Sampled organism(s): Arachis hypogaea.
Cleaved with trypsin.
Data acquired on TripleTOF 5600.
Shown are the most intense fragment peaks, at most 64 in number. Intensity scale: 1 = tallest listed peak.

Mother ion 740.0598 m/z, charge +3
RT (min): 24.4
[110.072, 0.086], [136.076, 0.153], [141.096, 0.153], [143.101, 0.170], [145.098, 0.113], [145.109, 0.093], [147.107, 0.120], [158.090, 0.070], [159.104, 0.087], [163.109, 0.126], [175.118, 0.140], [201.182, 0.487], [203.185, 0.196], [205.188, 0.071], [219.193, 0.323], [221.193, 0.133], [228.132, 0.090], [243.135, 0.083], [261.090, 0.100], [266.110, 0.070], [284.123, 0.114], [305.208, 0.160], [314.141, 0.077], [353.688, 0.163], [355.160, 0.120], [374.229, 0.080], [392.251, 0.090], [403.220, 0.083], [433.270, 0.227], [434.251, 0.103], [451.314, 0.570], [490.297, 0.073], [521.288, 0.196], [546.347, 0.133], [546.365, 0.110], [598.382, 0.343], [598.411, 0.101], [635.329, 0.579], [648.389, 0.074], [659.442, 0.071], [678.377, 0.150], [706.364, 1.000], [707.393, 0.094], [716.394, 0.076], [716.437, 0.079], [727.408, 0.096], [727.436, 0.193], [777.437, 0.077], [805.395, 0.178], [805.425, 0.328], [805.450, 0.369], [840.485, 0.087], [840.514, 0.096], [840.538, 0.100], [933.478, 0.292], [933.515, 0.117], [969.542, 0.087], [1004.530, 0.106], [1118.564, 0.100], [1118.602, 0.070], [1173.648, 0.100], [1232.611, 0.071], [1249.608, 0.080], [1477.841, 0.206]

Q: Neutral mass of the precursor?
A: It is 2217.158 Da, since (m/z − 1.00728) × 3 gives that value.

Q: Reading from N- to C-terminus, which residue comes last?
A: The residue is lysine (K).

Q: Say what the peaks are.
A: 451.314 y1+ +K[iTRAQ8plex], 598.382 y2+ +F, 727.436 y3+ +E, 840.514 y4+ +L, 969.542 y5+ +E, 392.251 b1+ +[iTRAQ8plex]-S, 521.288 b2+ +E, 635.329 b3+ +N, 706.364 b4+ +A, 805.425 b5+ +V, 933.478 b6+ +Q, 1004.530 b7+ +A, 1118.564 b8+ +N, 1249.608 b9+ +M, 1232.611 b9-NH3+, 777.437 a5+

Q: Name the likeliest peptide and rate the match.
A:
  [iTRAQ8plex]-SENAVQANMELEFK[iTRAQ8plex]	0.99